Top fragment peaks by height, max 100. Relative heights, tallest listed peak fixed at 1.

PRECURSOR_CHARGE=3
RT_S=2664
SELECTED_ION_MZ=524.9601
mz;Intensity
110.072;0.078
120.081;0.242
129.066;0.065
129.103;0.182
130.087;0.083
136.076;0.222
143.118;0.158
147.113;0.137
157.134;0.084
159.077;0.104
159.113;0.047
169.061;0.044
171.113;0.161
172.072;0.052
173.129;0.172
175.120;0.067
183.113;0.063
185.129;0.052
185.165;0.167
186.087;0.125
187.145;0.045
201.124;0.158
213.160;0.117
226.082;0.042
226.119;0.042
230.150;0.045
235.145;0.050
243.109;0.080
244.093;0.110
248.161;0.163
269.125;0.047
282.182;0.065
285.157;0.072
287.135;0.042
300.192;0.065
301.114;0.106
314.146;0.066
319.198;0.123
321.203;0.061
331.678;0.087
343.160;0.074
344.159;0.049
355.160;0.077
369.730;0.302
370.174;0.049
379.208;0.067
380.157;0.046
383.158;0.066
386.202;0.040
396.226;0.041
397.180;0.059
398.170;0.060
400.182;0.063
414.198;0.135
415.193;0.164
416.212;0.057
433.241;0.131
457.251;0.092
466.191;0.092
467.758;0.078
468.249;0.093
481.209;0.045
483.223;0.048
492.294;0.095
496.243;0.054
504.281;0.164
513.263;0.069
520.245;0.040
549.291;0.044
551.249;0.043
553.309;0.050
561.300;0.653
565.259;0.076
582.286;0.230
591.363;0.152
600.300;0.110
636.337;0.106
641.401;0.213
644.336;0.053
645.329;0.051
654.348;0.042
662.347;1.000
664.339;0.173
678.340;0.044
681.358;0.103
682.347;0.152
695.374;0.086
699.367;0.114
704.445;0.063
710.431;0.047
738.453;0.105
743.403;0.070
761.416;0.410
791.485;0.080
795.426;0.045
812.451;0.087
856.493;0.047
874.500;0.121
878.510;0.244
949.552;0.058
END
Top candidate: LGNEVSVLVTGANATK
Certainty: confident, 99%
Modifications: none; Monoisotopic mass: 1571.8519 Da; Precursor mass error: +4.2 ppm; Explained intensity: 62%; Cleavages seen: 14 of 15; Stretches of unproven order: L1-G2
Annotated peaks: y7 at 662.35; y6 at 561.30; y8 at 761.42; b6-H2O at 582.29; y1-H2O at 129.10; VT-CO internal at 173.13; VL-CO internal at 185.17; y5 at 504.28; y2 at 248.16; b2 at 171.11; a2 at 143.12; VT internal at 201.12; b7-NH3 at 682.35; y1 at 147.11; b4 at 414.20; y4 at 433.24; AN internal at 186.09; y3 at 319.20; y9 at 874.50; VL internal at 213.16; b7 at 699.37; NE internal at 244.09; b6 at 600.30; GNE internal at 301.11; TG internal at 159.08; b7-H2O at 681.36; y7++ at 331.68; b8 at 812.45; y1-NH3 at 130.09; GAN internal at 243.11; NEV internal at 343.16; b3 at 285.16; y8-H2O at 743.40; b5 at 513.26; GANA internal at 314.15; GA internal at 129.07; SVL internal at 300.19; SVL-H2O internal at 282.18; VT-H2O internal at 183.11; GNEV internal at 400.18; y4-NH3 at 416.21; b5-NH3 at 496.24; y7-H2O at 644.34; GN internal at 172.07; TGAN internal at 344.16; NAT-H2O internal at 269.13; y9-H2O at 856.49; y2-H2O at 230.15; b8-NH3 at 795.43; NE-H2O internal at 226.08; NAT internal at 287.14; a4 at 386.20

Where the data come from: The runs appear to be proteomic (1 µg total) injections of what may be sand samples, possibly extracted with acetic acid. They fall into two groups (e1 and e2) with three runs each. Protease used: trypsin. The technique used to fragment the peptides was HCD.